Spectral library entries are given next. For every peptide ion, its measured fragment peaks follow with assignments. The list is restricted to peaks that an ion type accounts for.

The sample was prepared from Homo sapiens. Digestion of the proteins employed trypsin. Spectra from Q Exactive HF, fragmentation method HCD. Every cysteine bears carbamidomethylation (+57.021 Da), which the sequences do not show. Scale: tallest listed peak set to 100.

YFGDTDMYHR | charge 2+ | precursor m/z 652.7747
- 120.081 (47%) "F immonium"
- 136.076 (100%) "Y immonium"
- 175.119 (48%) "y1"
- 283.144 (77%) "a2"
- 295.151 (5%) "y2-NH3"
- 311.137 (13%) "b2"
- 312.179 (9%) "y2"
- 320.125 (6%) "FGD internal"
- 475.242 (9%) "y3"
- 497.711 (7%) "y8^2+"
- 571.242 (9%) "y9^2+"
- 606.280 (23%) "y4"
- 721.310 (12%) "y5"
- 822.360 (30%) "y6"
- 937.382 (11%) "y7"
- 994.403 (81%) "y8"
- 1141.474 (21%) "y9"
How sure: 0.99

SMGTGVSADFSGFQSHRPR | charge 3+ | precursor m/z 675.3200
- 120.081 (15%) "F immonium"
- 175.119 (15%) "y1"
- 191.085 (54%) "a2"
- 219.080 (23%) "b2"
- 258.143 (16%) "TGV internal"
- 609.810 (44%) "y10^2+"
- 658.321 (12%) "y11-H2O^2+"
- 667.329 (18%) "y11^2+"
- 702.844 (13%) "y12^2+"
- 703.347 (13%) "y12^2+ 13C"
- 746.357 (73%) "y13^2+"
- 795.894 (23%) "y14^2+"
- 824.405 (53%) "y15^2+"
- 874.925 (17%) "y16^2+"
- 894.430 (18%) "y17-H2O^2+"
- 894.931 (22%) "y17-NH3^2+"
- 903.439 (100%) "y17^2+"
How sure: 0.99